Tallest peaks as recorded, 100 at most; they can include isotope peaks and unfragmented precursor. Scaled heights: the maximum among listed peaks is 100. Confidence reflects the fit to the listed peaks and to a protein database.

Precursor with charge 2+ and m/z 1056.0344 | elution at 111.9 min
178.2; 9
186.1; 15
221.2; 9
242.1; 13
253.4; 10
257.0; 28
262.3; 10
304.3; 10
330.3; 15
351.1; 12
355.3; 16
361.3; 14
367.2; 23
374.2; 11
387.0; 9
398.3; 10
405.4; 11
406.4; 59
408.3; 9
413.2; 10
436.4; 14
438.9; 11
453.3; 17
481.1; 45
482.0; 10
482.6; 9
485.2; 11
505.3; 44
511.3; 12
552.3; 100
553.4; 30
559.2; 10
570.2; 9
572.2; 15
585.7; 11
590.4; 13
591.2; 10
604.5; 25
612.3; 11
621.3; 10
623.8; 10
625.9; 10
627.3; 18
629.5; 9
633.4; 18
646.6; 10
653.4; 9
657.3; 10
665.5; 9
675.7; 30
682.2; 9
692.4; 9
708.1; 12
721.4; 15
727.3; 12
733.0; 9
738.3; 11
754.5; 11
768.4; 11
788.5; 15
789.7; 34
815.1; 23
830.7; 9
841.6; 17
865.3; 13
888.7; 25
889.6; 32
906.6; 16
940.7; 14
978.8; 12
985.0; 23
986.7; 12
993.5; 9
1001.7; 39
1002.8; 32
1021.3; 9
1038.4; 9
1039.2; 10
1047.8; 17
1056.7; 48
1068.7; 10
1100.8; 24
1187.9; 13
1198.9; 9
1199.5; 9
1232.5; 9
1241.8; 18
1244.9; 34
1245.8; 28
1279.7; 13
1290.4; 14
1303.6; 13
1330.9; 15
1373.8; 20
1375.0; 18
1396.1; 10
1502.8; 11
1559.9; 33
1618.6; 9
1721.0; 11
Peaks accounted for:
y2: 262.3
y4: 406.4
y5: 505.3
y6: 604.5
y7: 675.7
y8: 789.7
y9: 888.7
y10: 1001.7
y11: 1100.8
y12: 1187.9
y13: 1244.9
y14: 1373.8
y15: 1502.8
y16: 1559.9
b4: 367.2
b5: 481.1
b6: 552.3
b8-NH3: 721.4
b10-H2O: 906.6
b11-H2O: 993.5
a5: 453.3
b5 M+1: 482.0
b6 M+1: 553.4
y10 M+1: 1002.8
y13 M+1: 1245.8
y14 M+1: 1375.0
First choice: [-17.0265]-QIAANAGEEGSVIVNAVVGSDK
Match probability: 0.99
Calculated mass: 2110.0542 Da
Mass error: +0.0 ppm
Share of listed intensity explained: 44%
Cleavages seen: 16 of 21
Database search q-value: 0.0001
Organism: Deinococcus radiodurans
Precursor neutral mass: 2110.054 Da

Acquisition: The digestion used trypsin. Ion dissociation was performed by HCD. Fragment tolerance: 0.5 m/z.